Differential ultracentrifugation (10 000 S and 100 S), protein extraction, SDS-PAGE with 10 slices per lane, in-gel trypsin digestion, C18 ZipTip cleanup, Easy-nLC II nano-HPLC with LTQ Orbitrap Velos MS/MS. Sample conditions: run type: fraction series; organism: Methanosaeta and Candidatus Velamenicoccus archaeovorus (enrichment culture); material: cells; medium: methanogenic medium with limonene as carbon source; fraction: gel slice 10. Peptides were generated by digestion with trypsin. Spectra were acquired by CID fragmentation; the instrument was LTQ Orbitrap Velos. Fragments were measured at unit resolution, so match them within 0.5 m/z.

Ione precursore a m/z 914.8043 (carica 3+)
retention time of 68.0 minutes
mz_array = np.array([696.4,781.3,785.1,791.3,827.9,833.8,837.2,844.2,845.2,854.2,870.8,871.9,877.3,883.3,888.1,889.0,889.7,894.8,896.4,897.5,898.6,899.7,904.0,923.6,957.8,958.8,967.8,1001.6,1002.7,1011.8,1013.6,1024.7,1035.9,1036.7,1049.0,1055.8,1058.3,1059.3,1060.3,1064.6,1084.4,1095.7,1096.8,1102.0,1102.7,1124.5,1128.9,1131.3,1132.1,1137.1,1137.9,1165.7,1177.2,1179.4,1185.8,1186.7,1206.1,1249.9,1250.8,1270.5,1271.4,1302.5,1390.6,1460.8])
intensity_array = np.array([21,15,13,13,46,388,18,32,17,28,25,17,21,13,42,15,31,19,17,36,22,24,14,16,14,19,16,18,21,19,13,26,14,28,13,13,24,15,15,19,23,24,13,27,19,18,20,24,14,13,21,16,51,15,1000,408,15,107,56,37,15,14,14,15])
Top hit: IMKPASIAEELVASHEINLAEYEGK
Match probability: 0.99
Modified residues: none | Molecular formula: C121H196N30O40S | Error: -1.3 ppm | Observed mass: 2741.391 Da | Order not fixed by the main ion series: P4-S6, I7-E16, I17-L19, A20-E23, G24-K25
Peak identities: 1185.8 is y22(2+) | 833.8 is y23(3+) | 1249.9 is y23(2+) | 1270.5 is b23(2+) | 854.2 is b16(2+) | 1036.7 is y9 | 1058.3 is y19(2+) | 696.4 is y6 | 877.3 is y24(3+)